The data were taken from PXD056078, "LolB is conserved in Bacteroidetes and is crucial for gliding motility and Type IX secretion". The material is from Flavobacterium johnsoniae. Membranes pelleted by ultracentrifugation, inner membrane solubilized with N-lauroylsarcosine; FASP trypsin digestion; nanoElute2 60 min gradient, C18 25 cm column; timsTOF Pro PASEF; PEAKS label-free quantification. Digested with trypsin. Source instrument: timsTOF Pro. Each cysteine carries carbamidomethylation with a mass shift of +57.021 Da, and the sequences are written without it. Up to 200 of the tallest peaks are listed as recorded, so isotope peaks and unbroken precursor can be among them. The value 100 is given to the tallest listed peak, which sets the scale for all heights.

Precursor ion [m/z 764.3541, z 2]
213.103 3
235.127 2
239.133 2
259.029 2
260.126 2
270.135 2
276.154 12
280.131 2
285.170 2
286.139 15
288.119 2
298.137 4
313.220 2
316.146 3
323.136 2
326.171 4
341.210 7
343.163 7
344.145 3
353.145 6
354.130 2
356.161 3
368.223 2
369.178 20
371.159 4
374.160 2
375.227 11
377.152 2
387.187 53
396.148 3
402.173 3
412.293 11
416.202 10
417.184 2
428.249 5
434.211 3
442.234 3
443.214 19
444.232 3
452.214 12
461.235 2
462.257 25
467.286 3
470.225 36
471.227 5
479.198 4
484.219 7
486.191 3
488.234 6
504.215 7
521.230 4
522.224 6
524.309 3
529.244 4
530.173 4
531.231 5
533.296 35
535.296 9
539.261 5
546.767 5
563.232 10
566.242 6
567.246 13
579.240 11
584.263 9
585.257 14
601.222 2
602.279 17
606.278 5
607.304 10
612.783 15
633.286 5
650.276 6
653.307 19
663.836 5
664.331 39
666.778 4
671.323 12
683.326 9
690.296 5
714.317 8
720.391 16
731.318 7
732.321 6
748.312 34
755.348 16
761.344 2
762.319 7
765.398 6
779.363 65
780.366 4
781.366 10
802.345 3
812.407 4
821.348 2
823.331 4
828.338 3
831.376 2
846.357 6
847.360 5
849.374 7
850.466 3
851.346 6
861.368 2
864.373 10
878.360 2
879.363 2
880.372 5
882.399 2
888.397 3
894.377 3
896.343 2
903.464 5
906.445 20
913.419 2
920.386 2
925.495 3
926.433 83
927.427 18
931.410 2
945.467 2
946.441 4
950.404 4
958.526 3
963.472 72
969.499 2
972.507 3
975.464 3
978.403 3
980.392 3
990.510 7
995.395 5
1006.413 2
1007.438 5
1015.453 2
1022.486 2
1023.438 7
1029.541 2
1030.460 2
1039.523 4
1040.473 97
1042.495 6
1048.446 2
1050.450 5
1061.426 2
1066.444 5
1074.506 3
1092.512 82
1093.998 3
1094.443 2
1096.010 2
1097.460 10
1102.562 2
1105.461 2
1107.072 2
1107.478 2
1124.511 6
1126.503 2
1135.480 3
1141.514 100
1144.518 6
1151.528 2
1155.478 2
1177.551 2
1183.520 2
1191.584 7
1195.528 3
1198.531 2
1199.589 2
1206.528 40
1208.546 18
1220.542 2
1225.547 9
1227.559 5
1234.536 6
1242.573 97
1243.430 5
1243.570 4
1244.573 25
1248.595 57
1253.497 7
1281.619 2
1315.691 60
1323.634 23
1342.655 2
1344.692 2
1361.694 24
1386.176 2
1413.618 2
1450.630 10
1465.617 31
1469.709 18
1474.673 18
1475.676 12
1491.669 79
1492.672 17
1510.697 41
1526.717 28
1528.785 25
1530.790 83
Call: ADVTTNFDMASVEK - 99%
Mods: none
Elemental formula: C64H102N16O25S
Share of listed intensity explained: 39%
Backbone bonds with an ion: 11 of 13
Measured neutral mass: 1526.694 Da
Stretches of unproven order: A1-D2, E13-K14
Fragment ions: 276.154 (y2), 375.227 (y3), 462.257 (y4), 533.296 (y5), 664.331 (y6), 779.363 (y7), 926.433 (y8), 1040.473 (y9), 1141.514 (y10), 1242.573 (y11), 671.323 (y12^2), 286.139 (b3), 387.187 (b4), 488.234 (b5), 602.279 (b6), 864.373 (b8), 995.395 (b9), 1066.444 (b10), 761.344 (y7-H2O), 762.319 (y7-NH3), 1023.438 (y9-NH3), 1124.511 (y10-NH3), 1225.547 (y11-NH3), 612.783 (y11-H2O^2), 1323.634 (y12-H2O), 369.178 (b4-H2O), 470.225 (b5-H2O), 584.263 (b6-H2O), 585.257 (b6-NH3), 846.357 (b8-H2O), 978.403 (b9-NH3), 1048.446 (b10-H2O), 1135.480 (b11-H2O), 1234.536 (b12-H2O), 755.348 (p-H2O^2), 471.227 (b5-H2O isotope), 780.366 (y7 isotope), 847.360 (b8-H2O isotope), 1243.570 (y11 isotope)